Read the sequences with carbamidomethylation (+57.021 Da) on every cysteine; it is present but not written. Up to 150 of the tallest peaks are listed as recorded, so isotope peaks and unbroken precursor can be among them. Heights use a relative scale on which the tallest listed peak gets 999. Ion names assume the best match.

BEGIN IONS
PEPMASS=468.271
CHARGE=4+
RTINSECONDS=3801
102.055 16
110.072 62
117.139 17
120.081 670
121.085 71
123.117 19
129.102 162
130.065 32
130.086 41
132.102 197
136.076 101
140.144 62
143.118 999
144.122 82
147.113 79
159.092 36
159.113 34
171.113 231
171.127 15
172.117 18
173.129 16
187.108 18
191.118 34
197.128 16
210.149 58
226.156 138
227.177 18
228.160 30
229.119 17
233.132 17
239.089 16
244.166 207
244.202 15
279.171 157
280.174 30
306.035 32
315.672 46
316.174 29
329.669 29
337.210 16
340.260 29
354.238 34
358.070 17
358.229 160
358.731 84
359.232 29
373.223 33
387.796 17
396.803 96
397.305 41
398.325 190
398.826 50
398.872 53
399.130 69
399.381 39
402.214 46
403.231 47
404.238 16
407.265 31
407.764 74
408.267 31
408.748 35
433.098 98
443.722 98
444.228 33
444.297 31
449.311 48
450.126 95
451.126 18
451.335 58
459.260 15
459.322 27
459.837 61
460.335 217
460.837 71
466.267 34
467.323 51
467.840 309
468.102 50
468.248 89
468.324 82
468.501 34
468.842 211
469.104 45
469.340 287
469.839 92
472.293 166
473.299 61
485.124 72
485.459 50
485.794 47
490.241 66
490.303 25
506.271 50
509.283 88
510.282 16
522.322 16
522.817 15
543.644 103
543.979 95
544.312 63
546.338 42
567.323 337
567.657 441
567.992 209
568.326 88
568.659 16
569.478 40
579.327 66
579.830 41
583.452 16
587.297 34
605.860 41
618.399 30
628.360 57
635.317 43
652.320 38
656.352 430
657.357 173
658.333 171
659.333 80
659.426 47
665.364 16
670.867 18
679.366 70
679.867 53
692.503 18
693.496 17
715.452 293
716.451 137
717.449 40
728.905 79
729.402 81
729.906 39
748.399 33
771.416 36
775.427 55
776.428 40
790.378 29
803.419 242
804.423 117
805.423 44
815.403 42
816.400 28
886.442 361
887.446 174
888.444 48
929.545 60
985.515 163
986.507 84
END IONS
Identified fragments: imm. F at 120.081, imm. F isotope at 121.085, y1-18 at 129.102, y1-17 at 130.086, a2 at 143.118, a2 isotope at 144.122, y1 at 147.113, b2 at 171.113, b2 isotope at 172.117, y2-18 at 226.156, y2 at 244.166, y6^2 at 358.229, y6^2 isotope at 358.731, y6^2 2nd isotope at 359.232, int PKF at 373.223, y7^2 at 407.764, y7^2 isotope at 408.267, y4-18 at 472.293, y4-18 isotope at 473.299, int AFRD at 490.241, y4 at 490.303, y14^3 at 543.644, y14^3 isotope at 543.979, y14^3 2nd isotope at 544.312, y15^3 at 567.323, y15^3 isotope at 567.657, y15^3 2nd isotope at 567.992, y15^3 3rd isotope at 568.326, y11^2 at 605.860, y5 at 618.399, y6 at 715.452, y6 isotope at 716.451, y6 2nd isotope at 717.449, y8 at 929.545
Candidate peptides:
1. GLAFRDPALDVPKFVPK	0.99
Formula: C89H140N22O22
Bonds covered: 10 of 16
Protein match: Inhibitor of nuclear factor kappa-B kinase subunit epsilon (IKBKE, Q14164)
Residues: 389-405
Organism: Homo sapiens
Measured neutral mass: 1869.055 Da

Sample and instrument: The sample under study is from Homo sapiens. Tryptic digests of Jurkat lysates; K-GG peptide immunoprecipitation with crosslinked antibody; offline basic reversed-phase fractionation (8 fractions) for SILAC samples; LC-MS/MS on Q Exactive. Sample conditions: extract: K-GG peptide immunoprecipitation; treatment: none. Proteolysis: trypsin. The data were collected using HCD fragmentation.